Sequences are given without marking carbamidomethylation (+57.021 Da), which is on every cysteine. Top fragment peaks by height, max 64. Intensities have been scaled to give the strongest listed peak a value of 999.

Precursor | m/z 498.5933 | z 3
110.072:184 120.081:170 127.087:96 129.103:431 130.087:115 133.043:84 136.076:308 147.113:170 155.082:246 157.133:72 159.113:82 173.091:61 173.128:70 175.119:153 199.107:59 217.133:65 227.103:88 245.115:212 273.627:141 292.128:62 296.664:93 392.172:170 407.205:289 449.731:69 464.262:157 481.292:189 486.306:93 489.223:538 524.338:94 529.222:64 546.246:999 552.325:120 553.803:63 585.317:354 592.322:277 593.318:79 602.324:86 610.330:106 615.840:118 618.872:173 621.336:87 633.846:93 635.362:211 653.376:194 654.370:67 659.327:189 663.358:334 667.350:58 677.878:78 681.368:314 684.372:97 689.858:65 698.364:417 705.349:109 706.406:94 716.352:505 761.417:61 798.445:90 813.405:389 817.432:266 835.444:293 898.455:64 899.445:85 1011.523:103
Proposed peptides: {"EPRVQAPGLGPCGR": 0.99}
Modified residues: only the fixed ones; Calculated mass: 1492.7569 Da; Error: +0.8 ppm; Backbone bonds with an ion: 9 of 13; Order taken from the database: E1-P2, R3-Q5, C12-G13
Assigned peaks:
y1: 175.12
y3: 392.17
y4: 489.22
y4(2+): 245.12
y5: 546.25
y5(2+): 273.63
y6: 659.33
y7: 716.35
y8: 813.41
y8(2+): 407.21
b2: 227.10
b5: 610.33
b6: 681.37
b8: 835.44
y5-NH3: 529.22
b4-H2O: 464.26
b5-H2O: 592.32
b5-H2O(2+): 296.66
b6-H2O: 663.36
b8-H2O: 817.43
a2: 199.11
a6: 653.38
internal-PG-CO: 127.09
internal-PG: 155.08
internal-PRVQ: 481.29
internal-PRVQA: 552.33
imm C(cam): 133.04

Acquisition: The sample: run type: standard. Frag. method: HCD. No biological sample was used; the peptides were synthesised.